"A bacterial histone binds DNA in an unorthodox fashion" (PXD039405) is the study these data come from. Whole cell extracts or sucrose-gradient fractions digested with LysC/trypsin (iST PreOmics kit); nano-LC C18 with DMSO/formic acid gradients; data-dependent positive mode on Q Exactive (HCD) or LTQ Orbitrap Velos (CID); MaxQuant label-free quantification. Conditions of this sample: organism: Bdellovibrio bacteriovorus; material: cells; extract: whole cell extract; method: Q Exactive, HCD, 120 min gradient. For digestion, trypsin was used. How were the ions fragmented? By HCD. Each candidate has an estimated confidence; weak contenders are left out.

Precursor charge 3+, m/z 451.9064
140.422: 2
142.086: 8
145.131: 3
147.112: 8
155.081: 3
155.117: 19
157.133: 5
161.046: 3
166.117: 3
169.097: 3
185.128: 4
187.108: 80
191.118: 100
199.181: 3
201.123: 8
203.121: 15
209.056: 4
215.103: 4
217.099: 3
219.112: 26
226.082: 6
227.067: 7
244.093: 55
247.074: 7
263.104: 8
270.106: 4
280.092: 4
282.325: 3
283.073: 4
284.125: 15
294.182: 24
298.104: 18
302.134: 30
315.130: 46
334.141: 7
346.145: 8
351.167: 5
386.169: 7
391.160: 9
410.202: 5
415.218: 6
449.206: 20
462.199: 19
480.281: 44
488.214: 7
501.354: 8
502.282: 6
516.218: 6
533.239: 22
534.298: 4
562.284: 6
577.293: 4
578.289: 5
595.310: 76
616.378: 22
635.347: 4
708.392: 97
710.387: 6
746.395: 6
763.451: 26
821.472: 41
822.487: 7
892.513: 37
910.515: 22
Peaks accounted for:
191.12	a2+
708.39	y5+
595.31	y4+
244.09	DQ internal
315.13	DQA internal
480.28	y3+
821.47	y6+
892.51	y7+
302.13	DK[Carboxymethyl] internal
219.11	b2+
294.18	y2+
533.24	b5+
449.21	DK[Carboxymethyl]F internal
462.20	b4+
391.16	FDQ internal
263.10	FD internal
147.11	y1+
334.14	b3+
502.28	y8-NH3++
562.28	IDK[Carboxymethyl]F internal
415.22	IDK[Carboxymethyl] internal
157.13	AI-CO internal
578.29	y4-NH3+
185.13	AI internal
577.29	y4-H2O+
What it could be:
1) AFDQAIIDK[Carboxymethyl]FK, moderate